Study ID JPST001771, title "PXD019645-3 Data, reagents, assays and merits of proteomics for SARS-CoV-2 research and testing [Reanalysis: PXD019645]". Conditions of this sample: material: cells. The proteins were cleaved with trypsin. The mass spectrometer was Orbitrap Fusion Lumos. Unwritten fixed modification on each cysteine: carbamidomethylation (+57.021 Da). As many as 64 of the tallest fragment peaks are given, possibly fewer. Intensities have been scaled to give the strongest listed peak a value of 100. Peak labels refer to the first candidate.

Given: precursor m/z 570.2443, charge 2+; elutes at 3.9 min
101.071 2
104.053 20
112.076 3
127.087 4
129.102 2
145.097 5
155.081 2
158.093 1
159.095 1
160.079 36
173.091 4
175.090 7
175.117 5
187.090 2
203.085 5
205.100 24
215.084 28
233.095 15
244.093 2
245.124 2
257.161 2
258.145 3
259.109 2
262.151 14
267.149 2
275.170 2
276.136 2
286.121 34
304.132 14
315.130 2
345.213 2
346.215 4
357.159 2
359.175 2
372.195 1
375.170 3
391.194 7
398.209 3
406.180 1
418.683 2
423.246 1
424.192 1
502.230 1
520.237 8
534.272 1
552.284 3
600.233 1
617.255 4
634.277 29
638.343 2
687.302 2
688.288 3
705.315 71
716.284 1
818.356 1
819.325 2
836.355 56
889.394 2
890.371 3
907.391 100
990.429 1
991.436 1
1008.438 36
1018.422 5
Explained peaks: 104.053 [imm(M)], 145.097 [internal TA-CO], 155.081 [internal TA-H2O], 158.093 [y1-NH3], 173.091 [internal TA], 175.090 [internal AM-CO], 175.117 [y1], 203.085 [internal AM], 205.100 [a2], 215.084 [b2-H2O], 233.095 [b2], 244.093 [internal NE], 245.124 [y2-NH3], 262.151 [y2], 276.136 [a3], 286.121 [b3-H2O], 304.132 [b3], 315.130 [internal ANE], 375.170 [internal TAMA], 391.194 [y3], 418.683 [y7 2+], 502.230 [y4-H2O], 520.237 [y4], 617.255 [y5-NH3], 634.277 [y5], 687.302 [y6-H2O], 688.288 [y6-NH3], 705.315 [y6], 819.325 [y7-NH3], 836.355 [y7], 890.371 [y8-NH3], 907.391 [y8], 990.429 [y9-H2O], 1008.438 [y9]
Top hit: MTAMANEESR, very high
Modified residues: none
Formula: C43H74N14O18S2
Calculated monoisotopic mass: 1138.4747 Da
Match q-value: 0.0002
Neutral mass: 1138.474 Da
Residues whose order the peaks leave open: none